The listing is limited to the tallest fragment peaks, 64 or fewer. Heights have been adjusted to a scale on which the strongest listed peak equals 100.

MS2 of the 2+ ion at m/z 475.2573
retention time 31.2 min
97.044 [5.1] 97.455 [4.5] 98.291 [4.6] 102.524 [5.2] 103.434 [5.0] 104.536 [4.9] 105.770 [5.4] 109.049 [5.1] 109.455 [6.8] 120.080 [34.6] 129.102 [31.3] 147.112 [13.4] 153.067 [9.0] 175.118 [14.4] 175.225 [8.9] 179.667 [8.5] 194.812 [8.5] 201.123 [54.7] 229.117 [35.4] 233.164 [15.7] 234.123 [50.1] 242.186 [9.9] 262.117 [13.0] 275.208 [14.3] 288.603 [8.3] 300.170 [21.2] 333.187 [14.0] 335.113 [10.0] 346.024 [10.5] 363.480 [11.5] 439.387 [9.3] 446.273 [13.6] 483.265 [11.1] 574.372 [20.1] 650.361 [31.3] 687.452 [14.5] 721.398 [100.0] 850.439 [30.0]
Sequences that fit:
1. VEAGFLGTR	very strong, 99%
PTMs: none
Elemental formula: C42H68N12O13
Theoretical neutral mass: 948.5029 Da
Error: -3.0 ppm
Bonds covered: 6 of 8
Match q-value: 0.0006
Protein: Uncharacterized protein (Fjoh_3349, A5FEL3)
Position in protein: 352-360
Species: Flavobacterium johnsoniae
Peak identities: imm F 120.08 | y1 175.12 | a2 201.12 | b2 229.12 | y3 333.19 | y4 446.27 | y6 650.36 | y7 721.40 | y8 850.44

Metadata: Material from Flavobacterium johnsoniae UW101 was analysed. Recorded for this sample: strain: UW101; extract: SDS-PAGE gel bands, trypsin digest. Digest: trypsin. Measured on Orbitrap Fusion Lumos.